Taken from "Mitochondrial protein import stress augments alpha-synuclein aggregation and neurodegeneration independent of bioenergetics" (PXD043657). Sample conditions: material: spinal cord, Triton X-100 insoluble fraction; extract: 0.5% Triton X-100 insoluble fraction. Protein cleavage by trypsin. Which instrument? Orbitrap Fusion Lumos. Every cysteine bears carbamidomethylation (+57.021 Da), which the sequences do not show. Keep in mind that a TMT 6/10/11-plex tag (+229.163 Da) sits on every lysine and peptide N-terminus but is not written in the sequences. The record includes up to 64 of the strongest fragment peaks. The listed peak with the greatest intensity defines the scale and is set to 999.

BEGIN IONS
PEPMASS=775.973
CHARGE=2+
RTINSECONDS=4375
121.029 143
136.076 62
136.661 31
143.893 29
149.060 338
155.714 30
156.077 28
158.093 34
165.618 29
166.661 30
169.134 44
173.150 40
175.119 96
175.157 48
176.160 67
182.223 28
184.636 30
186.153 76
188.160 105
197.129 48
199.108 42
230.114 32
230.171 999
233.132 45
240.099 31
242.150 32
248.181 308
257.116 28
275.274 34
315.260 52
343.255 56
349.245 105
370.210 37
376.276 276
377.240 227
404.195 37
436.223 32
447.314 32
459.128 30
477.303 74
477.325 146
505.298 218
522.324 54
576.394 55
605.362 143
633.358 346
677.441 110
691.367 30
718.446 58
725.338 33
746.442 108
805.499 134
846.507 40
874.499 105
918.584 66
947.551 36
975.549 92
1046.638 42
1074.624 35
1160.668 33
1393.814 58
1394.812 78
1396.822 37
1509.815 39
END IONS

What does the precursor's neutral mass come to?
A neutral mass of 1549.931 Da follows from (m/z − 1.00728) × 2.

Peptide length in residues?
9 residues in total.

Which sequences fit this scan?
FQQIQTVTK (confident)

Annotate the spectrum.
230.171 tag ion
349.245 a1
370.210 internal QQI
376.276 y1
377.240 b1
477.303 a2
477.325 y2
505.298 b2
576.394 y3
605.362 a3
633.358 b3
677.441 y4
718.446 a4
746.442 b4
805.499 y5
846.507 a5
874.499 b5
918.584 y6
947.551 a6
975.549 b6
1046.638 y7
1074.624 b7

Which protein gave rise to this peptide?
Excitatory amino acid transporter 2 (Slc1a2, P43006), residues 185 to 193.

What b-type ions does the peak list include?
b1, b2, b3, b4, b5, b6 and b7.

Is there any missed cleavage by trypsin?
Missed cleavages: none.

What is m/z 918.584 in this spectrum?
The m/z 918.584 peak is y6, meaning the last 6 residues (IQTVTK), charge 1+.